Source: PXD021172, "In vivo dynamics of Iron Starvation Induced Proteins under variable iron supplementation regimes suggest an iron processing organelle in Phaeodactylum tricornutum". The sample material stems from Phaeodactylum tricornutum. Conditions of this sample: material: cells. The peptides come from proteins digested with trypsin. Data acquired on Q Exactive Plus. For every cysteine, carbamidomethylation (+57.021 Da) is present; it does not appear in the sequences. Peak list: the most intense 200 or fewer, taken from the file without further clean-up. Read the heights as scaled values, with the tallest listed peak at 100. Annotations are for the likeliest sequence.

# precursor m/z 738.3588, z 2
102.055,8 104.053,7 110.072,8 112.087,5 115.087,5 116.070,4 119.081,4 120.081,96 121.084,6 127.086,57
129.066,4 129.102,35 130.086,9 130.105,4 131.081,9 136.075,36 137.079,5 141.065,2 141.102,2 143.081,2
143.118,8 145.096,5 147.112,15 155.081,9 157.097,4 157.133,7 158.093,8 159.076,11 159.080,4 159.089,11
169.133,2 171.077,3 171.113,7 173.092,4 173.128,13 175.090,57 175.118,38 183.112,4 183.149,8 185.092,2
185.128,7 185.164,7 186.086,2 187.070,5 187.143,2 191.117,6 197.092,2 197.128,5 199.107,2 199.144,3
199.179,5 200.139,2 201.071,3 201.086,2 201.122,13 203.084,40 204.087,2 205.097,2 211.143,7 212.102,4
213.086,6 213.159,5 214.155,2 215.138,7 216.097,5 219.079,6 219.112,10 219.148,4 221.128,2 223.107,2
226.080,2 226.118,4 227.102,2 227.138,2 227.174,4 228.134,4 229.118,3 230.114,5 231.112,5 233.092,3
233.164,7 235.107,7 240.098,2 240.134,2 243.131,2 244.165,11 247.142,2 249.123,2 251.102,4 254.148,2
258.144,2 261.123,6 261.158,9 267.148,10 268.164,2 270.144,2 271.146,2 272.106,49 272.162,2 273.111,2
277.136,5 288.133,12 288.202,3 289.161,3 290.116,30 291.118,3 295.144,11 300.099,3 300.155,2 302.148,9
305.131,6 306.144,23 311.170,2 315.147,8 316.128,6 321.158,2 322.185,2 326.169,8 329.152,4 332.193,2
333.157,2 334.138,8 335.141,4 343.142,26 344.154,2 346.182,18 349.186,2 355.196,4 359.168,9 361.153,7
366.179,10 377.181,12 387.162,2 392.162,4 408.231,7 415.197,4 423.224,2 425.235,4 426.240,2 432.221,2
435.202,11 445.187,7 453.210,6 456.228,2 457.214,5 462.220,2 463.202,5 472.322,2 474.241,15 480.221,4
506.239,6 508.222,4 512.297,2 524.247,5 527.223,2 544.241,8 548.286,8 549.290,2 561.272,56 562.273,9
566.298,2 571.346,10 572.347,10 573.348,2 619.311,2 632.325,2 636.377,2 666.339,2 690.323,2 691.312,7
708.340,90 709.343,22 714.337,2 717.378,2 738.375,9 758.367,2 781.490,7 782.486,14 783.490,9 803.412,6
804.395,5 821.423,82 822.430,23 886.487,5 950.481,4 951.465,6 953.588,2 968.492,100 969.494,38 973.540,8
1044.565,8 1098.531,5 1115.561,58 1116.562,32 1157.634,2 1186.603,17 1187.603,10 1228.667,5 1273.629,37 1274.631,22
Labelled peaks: 175.118 -> y1+, 289.161 -> y2+, 346.182 -> y3+, 474.241 -> y4+, 561.272 -> y5+, 708.340 -> y6+, 821.423 -> y7+, 968.492 -> y8+, 1115.561 -> y9+, 1186.603 -> y10+, 1273.629 -> y11+, 203.084 -> b2+, 290.116 -> b3+, 361.153 -> b4+, 508.222 -> b5+, 158.093 -> y1-NH3+, 329.152 -> y3-NH3+, 456.228 -> y4-H2O+, 457.214 -> y4-NH3+, 544.241 -> y5-NH3+, 690.323 -> y6-H2O+, 691.312 -> y6-NH3+, 803.412 -> y7-H2O+, 804.395 -> y7-NH3+, 950.481 -> y8-H2O+, 951.465 -> y8-NH3+, 1098.531 -> y9-NH3+, 272.106 -> b3-H2O+, 343.142 -> b4-H2O+, 175.090 -> a2+, 333.157 -> a4+, 131.081 -> int SA-CO, 141.065 -> int SA-H2O, 159.076 -> int SA, 186.086 -> int QG, 191.117 -> int AF-CO, 216.097 -> int SQ, 219.079 -> int MS, 219.112 -> int AF, 233.164 -> int FL-CO, 235.107 -> int FS, 261.158 -> int FL, 267.148 -> int FF-CO, 288.133 -> int SAF-H2O, 295.144 -> int FF, 306.144 -> int SAF, 366.179 -> int AFF, 387.162 -> int SQGN, 453.210 -> int SAFF, 104.053 -> imm(M), 112.087 -> imm(R-NH3), 120.081 -> imm(F), 121.084 -> imm(F) 13C, 204.087 -> b2+ 13C, 273.111 -> b3-H2O+ 13C, 291.118 -> b3+ 13C, 562.273 -> y5+ 13C, 709.343 -> y6+ 13C, 822.430 -> y7+ 13C, 969.494 -> y8+ 13C, 1116.562 -> y9+ 13C, 1187.603 -> y10+ 13C, 1274.631 -> y11+ 13C
ID: AMSAFFLFSQGNR (prob. 99%)
Mods: none | Molecular formula: C67H98N18O18S | Monoisotopic mass: 1474.7027 Da | Error: +0.2 ppm | Cleavages seen: 11 of 12 | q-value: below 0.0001 | Species: Phaeodactylum tricornutum | Order taken from the database: A1-M2